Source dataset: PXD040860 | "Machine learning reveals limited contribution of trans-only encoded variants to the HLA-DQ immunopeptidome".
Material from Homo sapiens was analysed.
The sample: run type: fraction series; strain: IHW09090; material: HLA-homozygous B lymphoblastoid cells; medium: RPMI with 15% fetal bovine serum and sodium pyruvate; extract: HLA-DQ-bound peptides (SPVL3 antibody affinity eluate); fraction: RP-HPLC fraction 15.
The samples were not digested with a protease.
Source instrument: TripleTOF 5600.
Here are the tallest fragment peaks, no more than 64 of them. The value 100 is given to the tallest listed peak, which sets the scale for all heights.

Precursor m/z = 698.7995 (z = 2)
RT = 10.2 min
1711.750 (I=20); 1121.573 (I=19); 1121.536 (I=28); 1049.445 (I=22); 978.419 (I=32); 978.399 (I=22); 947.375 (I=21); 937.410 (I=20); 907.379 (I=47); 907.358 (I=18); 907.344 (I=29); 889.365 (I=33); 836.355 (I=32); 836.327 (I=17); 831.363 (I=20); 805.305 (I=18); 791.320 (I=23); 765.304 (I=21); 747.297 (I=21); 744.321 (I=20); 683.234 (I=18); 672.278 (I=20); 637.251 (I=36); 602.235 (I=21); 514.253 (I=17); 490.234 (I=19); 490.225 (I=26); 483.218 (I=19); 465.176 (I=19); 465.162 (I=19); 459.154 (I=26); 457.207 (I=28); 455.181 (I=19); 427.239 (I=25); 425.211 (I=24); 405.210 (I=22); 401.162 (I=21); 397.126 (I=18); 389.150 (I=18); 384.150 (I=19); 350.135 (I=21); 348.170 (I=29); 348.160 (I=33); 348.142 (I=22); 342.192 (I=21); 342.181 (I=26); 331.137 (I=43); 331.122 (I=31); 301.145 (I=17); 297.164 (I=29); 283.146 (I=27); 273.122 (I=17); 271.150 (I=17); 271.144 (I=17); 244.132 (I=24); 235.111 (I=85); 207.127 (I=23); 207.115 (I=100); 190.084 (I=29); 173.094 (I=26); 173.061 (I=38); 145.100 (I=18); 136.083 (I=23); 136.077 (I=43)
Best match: AYADDTAGAAAATGNG
Chance of being right: 99%
Other candidates: nothing close
Chemical formula: C56H85N17O25; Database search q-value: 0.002; Organism: Homo sapiens; Order taken from the database: A1-Y2, A3-T6, A7-G8, T13-G14, N15-G16
Peaks accounted for: 190.084 [y2], 348.160 [y4], 490.225 [y6], 235.111 [b2], 637.251 [b6], 765.304 [b8], 836.355 [b9], 907.379 [b10], 978.419 [b11], 1049.445 [b12], 173.061 [y2-NH3], 331.122 [y4-NH3], 672.278 [y9-NH3], 747.297 [b8-H2O], 889.365 [b10-H2O], 207.115 [a2], 244.132 [AAT internal], 271.144 [AGAA internal], 273.122 [TGN internal], 350.135 [YAD internal], 465.162 [YADD internal], 136.077 [immonium Y]